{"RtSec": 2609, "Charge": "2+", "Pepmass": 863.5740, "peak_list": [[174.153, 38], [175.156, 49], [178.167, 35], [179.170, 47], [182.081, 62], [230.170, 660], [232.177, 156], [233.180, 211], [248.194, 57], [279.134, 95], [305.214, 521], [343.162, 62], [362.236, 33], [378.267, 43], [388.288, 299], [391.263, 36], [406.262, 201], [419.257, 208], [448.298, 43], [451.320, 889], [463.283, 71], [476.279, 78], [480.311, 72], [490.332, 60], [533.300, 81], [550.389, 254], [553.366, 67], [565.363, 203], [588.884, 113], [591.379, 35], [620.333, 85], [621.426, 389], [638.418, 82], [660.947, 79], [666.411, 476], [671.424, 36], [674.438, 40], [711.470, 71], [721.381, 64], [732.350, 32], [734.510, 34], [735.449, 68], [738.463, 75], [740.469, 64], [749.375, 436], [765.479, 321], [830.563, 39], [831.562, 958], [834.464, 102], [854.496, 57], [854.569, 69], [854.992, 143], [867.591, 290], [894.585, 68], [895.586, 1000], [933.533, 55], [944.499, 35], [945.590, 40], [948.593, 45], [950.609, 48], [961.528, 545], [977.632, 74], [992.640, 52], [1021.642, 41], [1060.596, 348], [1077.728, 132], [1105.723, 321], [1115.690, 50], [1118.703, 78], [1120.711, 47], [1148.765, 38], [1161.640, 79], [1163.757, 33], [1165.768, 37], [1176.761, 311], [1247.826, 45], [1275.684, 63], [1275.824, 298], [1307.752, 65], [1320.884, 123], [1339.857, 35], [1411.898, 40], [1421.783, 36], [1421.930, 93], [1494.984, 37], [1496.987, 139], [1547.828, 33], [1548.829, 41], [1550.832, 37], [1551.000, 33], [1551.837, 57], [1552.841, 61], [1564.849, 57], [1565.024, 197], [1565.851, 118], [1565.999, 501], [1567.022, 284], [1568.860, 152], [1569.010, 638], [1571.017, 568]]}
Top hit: [TMTpro]-TGK[TMTpro]PIAVK[TMTpro]
Posterior probability: 99%
Alternatives: none
Modified residues: a TMTpro tag on the N-terminus, a TMTpro tag on K3 and a TMTpro tag on K8; Formula: C61[13C]21H143N13[15N]6O19; Explained intensity: 40%; Bonds covered: 7 of 7; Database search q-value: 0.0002; Protein: Cold shock domain-containing protein E1 (CSDE1, O75534); Precursor neutral mass: 1725.133 Da; Residues whose order the peaks leave open: none
Fragment ions:
* 451.320 = y1
* 550.389 = y2
* 621.426 = y3
* 734.510 = y4
* 831.562 = y5
* 1320.884 = y7
* 660.947 = y7^2
* 406.262 = b1
* 463.283 = b2
* 895.586 = b3
* 992.640 = b4
* 1105.723 = b5
* 553.366 = b5^2
* 1176.761 = b6
* 588.884 = b6^2
* 1275.824 = b7
* 638.418 = b7^2
* 378.267 = a1
* 867.591 = a3
* 1077.728 = a5
* 1148.765 = a6
* 1247.826 = a7
* 854.569 = p-H2O^2
* 305.214 = tag ion
Looks chimeric with: [TMTpro]-NGGSEIVVTNK[TMTpro] (2+, m/z 863.50): b2 476.279, b3 533.300, y2 565.363, b4 620.333, y3 666.411, b5 749.375, y4 765.479, b7 961.528, y6 977.632, b8 1060.596, b9 1161.640, b10 1275.684, y10 1307.752

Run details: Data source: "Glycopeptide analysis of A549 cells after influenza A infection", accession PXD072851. Enzyme used for proteolysis: trypsin. For these spectra the fragmentation method was HCD.